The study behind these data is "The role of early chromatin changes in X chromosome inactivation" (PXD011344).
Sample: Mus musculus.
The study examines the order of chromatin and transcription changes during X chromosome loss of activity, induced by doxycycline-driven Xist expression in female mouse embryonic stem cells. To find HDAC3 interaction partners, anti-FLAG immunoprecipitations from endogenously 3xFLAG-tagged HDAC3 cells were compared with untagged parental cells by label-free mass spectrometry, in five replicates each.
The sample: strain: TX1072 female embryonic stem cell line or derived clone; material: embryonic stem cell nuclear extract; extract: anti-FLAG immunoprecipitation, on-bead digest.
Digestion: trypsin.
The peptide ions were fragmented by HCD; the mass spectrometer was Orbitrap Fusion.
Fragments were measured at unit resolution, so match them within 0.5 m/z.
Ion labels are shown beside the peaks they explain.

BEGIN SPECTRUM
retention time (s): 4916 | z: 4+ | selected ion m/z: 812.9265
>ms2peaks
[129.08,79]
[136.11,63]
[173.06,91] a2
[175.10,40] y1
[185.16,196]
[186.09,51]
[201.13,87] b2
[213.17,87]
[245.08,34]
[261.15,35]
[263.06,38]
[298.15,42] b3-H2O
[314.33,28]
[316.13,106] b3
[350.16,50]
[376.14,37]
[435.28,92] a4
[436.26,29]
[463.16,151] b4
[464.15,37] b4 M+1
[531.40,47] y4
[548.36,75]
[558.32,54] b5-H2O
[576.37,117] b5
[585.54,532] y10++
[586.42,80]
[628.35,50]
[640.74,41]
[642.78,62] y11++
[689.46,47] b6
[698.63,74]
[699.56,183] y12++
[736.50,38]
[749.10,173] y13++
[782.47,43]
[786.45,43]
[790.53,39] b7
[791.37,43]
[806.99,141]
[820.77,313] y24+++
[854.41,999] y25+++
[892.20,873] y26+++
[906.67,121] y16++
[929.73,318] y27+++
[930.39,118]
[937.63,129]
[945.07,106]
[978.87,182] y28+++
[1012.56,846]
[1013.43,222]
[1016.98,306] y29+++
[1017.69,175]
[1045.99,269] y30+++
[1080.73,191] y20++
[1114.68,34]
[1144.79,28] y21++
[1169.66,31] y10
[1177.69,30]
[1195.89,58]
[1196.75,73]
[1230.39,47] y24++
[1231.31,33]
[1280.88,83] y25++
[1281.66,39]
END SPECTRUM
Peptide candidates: {"LSDFLITGGGKGSGFSLDVIDGPISQRENLR": "99%"}
Chemical formula: C142H230N40O47 | Monoisotopic mass: 3247.6837 Da | Precursor mass error: -2.1 ppm | Explained intensity: 64% | Bonds covered: 16 of 30 | Protein's organism: Mus musculus | Order taken from the database: G12-F15, S16-D18, G22-R27, E28-L30